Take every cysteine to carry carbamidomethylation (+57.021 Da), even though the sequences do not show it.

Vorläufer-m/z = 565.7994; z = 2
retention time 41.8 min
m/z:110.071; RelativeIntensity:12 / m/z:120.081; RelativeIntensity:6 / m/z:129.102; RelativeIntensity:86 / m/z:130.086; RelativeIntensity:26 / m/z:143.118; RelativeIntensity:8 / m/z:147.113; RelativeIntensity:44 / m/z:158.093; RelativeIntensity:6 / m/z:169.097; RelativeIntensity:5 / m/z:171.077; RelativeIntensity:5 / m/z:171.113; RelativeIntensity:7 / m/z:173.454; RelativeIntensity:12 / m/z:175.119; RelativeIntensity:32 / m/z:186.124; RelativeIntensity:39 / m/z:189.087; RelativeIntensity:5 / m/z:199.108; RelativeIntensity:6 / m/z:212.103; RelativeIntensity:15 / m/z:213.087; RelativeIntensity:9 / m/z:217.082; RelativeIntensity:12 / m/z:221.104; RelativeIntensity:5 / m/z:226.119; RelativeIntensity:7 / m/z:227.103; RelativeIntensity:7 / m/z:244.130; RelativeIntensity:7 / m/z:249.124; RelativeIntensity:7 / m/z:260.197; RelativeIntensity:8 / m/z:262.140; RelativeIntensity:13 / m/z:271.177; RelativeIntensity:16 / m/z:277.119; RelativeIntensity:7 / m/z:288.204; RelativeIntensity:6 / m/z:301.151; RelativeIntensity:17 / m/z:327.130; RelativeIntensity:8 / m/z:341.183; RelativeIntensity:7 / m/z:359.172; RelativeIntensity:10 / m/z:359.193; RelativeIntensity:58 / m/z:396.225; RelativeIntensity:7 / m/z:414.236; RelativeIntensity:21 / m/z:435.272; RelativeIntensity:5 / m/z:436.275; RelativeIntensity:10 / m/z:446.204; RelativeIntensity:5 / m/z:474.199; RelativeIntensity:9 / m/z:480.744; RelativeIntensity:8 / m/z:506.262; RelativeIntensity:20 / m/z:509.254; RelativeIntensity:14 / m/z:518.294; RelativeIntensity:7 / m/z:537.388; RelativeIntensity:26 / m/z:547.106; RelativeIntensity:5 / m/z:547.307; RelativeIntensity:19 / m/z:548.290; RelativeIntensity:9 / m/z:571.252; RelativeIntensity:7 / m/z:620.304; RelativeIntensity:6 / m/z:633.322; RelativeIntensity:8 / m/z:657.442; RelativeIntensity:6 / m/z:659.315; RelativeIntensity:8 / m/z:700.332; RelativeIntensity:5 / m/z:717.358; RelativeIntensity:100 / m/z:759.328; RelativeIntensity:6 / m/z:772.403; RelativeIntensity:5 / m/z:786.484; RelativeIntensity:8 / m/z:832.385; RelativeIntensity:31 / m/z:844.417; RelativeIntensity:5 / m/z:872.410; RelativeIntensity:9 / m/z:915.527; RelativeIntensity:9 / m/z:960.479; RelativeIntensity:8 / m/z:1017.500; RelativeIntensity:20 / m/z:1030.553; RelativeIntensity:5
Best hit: IGKDPNFPDK
Chance of being right: 0.90
Close rivals: none in contention
Modified residues: none
Elemental formula: C51H79N13O16
Calculated monoisotopic mass: 1129.5768 Da
Bond coverage: 9 of 9
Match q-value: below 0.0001
From protein: CRISPR-associated regulatory protein, DevR family (cst2, D5RD29)
Residues whose order the peaks leave open: none
Annotated peaks: 717.358 is y6 | 129.102 is y1-H2O | 359.193 is y3 | 147.113 is y1 | 186.124 is GK internal | 832.385 is y7 | 130.086 is y1-NH3 | 414.236 is b4 | 506.262 is y4 | 1017.500 is y9 | 301.151 is GKD internal | 212.103 is PN internal | 509.254 is y9^2 | 262.140 is y2 | 359.172 is PNF internal | 213.087 is DP internal | 474.199 is DPNF internal | 143.118 is a2 | 960.479 is y8 | 327.130 is DPN internal | 480.744 is y8^2 | 571.252 is PNFPD internal | 341.183 is y3-H2O | 244.130 is y2-H2O | 171.113 is b2 | 396.225 is b4-H2O | 620.304 is y5 | 120.081 is immonium F | 772.403 is b7 | 700.332 is y6-NH3

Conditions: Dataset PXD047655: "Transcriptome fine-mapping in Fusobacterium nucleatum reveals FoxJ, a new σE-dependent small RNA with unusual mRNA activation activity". Organism: Fusobacterium nucleatum subsp. nucleatum ATCC 23726. Sample details: strain: ATCC 23726; material: cells; genome: NZ_CP028109.1. Digestion was done with trypsin. Tandem mass spectra were obtained on Orbitrap Fusion by means of HCD fragmentation.